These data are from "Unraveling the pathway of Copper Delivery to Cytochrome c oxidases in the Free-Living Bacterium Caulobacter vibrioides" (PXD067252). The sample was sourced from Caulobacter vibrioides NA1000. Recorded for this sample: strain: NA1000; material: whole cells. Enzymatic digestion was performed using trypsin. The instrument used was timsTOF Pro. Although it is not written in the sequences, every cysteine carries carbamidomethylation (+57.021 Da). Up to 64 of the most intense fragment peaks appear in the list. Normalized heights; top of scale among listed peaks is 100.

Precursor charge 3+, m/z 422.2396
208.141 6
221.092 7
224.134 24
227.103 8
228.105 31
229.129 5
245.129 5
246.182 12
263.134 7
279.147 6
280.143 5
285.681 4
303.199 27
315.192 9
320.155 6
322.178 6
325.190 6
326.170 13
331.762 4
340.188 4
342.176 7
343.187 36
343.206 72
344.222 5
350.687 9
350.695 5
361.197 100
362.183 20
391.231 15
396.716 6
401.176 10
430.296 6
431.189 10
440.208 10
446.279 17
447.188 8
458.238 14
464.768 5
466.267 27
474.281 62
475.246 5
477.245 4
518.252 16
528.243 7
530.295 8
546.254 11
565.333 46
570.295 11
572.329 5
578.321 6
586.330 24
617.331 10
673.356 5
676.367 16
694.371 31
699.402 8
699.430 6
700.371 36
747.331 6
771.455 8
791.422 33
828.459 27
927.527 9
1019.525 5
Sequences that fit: no peptide assigned
Neutral mass: 1263.697 Da